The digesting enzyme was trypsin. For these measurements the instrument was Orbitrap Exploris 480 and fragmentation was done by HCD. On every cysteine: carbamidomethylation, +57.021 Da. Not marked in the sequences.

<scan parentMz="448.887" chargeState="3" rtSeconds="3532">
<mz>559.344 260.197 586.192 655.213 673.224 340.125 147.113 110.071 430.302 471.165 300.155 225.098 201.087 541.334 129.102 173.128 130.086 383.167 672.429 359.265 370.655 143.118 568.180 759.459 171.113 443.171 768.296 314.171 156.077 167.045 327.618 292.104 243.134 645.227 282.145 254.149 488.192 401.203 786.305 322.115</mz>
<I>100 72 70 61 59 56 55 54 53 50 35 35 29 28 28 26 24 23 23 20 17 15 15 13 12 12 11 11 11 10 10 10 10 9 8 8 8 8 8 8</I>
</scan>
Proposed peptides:
1. HSDMDSLEAVLK, 99%
Modifications: none
Elemental formula: C56H93N15O21S
Theoretical neutral mass: 1343.6391 Da
Explained intensity: 89%
Backbone bonds with an ion: 10 of 11
Interpreted peaks:
H immonium 110.071
y1-H2O 129.102
y1-NH3 130.086
internal-AV-CO 143.118
y1 147.113
internal-AV 171.113
internal-EA 201.087
b2 225.098
internal-LE 243.134
y2 260.197
internal-EAV-H2O 282.145
internal-EAV 300.155
internal-LEA 314.171
b3-H2O 322.115
b3 340.125
y3 359.265
internal-SLEA 401.203
y4 430.302
a4 443.171
b4 471.165
y5-H2O 541.334
y5 559.344
b5-H2O 568.180
b5 586.192
a6 645.227
b6-H2O 655.213
y6 672.429
b6 673.224
y7 759.459
b7-H2O 768.296
b7 786.305